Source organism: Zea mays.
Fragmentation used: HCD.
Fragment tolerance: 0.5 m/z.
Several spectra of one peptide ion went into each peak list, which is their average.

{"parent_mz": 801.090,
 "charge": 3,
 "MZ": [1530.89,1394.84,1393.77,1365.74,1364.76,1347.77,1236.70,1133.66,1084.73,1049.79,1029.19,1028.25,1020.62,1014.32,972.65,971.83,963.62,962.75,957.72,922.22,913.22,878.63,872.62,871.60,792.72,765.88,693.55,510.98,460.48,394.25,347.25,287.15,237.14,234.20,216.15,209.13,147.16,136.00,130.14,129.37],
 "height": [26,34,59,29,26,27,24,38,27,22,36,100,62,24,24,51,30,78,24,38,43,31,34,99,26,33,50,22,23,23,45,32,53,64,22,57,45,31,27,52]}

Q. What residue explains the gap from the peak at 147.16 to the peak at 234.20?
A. Subtraction gives 87.04, which matches the residue mass of serine (S) (87.03).

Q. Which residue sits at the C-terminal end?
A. K, lysine.

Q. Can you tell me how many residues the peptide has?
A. Length: 22 residues.

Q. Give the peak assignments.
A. 1028.25 [b19++], 871.60 [y8], 962.75 [b18-H2O++], 234.20 [y2], 1020.62 [b10], 1393.77 [b13], 971.83 [b18++], 147.16 [y1], 347.25 [y3], 913.22 [b17-H2O++], 922.22 [b17++], 1133.66 [b11], 872.62 [y8 M+1], 1394.84 [b13 M+1], 765.88 [b14++], 878.63 [b16++], 1365.74 [a13], 1084.73 [b20++], 1364.76 [y12-NH3], 1530.89 [b14], 1236.70 [a12], 957.72 [y18++], 460.48 [y4], 216.15 [y2-H2O], 1049.79 [y20++], 510.98 [b10++ or b14+++]

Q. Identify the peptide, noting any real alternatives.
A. FRPSTSSSLGIMEHPQSVLLSK, 0.99

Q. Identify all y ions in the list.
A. y1, y2, y3, y4, y8, y18 and y20.

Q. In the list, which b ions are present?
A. b10, b11, b13, b14, b16, b17, b18, b19 and b20.

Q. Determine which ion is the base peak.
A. m/z 1028.25, ion b19++, the first 19 residues (FRPSTSSSLGIMEHPQSVL), charge 2+.

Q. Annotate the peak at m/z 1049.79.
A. The identity of the m/z 1049.79 peak is y20++: the last 20 residues (PSTSSSLGIMEHPQSVLLSK), charge 2+.